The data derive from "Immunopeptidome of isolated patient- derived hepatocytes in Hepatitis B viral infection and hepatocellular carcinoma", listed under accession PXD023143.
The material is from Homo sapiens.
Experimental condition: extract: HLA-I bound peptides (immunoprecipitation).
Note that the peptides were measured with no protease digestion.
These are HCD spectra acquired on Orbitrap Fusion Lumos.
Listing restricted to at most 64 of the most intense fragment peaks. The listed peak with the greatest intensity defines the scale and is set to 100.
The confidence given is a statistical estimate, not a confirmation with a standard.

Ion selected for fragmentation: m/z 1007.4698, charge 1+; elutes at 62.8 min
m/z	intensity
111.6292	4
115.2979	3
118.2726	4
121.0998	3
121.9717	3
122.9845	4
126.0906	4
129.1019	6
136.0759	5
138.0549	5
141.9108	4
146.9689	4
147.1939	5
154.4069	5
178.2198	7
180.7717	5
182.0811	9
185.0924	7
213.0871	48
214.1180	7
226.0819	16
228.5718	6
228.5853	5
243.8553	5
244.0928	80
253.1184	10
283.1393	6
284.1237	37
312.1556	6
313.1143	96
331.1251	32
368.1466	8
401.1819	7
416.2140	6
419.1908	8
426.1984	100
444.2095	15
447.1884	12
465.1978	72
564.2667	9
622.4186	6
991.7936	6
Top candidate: NESLVPDAY
Estimated confidence: 99%
Mods: none
Calculated mass: 1006.4607 Da
Error: +1.8 ppm
Cleavages seen: 7 of 8
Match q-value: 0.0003
From protein: Synergin gamma (SYNRG, Q9UMZ2)
Taxon: Homo sapiens
Precursor neutral mass: 1006.463 Da
Residues the ladder does not order: N1-E2
Peak assignments: 136.0759 -> immonium Y, 182.0811 -> y1, 185.0924 -> int. PD-28, 213.0871 -> int. PD, 244.0928 -> b2, 253.1184 -> y2, 284.1237 -> int. PDA, 312.1556 -> int. VPD, 331.1251 -> b3, 368.1466 -> y3, 416.2140 -> a4, 426.1984 -> b4-18, 444.2095 -> b4, 447.1884 -> y4-18, 465.1978 -> y4, 564.2667 -> y5